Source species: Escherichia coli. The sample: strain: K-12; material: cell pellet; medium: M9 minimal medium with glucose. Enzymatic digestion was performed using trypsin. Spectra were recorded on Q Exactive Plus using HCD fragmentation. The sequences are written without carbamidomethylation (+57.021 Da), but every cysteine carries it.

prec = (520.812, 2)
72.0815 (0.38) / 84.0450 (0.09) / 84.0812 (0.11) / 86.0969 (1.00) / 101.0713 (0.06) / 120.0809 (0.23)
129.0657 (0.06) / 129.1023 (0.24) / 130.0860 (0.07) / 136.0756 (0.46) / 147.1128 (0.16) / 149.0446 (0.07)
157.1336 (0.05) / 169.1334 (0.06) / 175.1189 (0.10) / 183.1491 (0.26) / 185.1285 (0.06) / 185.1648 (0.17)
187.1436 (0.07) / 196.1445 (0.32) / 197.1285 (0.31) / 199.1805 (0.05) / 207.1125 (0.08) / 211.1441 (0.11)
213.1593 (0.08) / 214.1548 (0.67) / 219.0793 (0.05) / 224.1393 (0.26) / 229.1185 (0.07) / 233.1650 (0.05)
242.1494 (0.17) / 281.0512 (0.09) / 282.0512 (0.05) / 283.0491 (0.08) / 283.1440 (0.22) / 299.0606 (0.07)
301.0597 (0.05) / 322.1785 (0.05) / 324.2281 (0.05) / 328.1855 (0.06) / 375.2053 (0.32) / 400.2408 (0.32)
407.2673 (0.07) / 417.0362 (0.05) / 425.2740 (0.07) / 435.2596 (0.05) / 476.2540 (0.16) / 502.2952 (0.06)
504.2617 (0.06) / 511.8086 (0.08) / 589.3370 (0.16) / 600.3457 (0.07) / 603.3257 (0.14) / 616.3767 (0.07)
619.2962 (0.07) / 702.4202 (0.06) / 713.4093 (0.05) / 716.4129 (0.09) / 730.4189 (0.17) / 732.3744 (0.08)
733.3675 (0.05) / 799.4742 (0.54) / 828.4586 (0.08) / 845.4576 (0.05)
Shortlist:
1) QLPILTPMK: high, 99%
PTMs: none; Formula: C48H85N11O12S; Calculated monoisotopic mass: 1039.6100 Da; Matched intensity: 53%; Bond coverage: 6 of 8; Species: Escherichia coli; Precursor neutral mass: 1039.609 Da
Fragment assignments: {"immonium L/I": 86.0969, "a2": 214.1548, "y7": 799.4742, "y7^2": 400.2408, "y3": 375.2053, "LP-28 internal": 183.1491, "b2-18": 224.1393, "y1-18": 129.1023, "b2": 242.1494, "y5": 589.3370, "y4": 476.2540, "y1": 147.1128, "immonium K-17": 84.0812, "LP internal": 211.1441, "immonium Q-17": 84.0450, "precursor-18^2": 511.8086, "y1-17": 130.0860, "PILT internal": 425.2740, "a1": 101.0713, "y6": 702.4202, "LPI internal": 324.2281, "b4-17": 435.2596, "b3-17": 322.1785}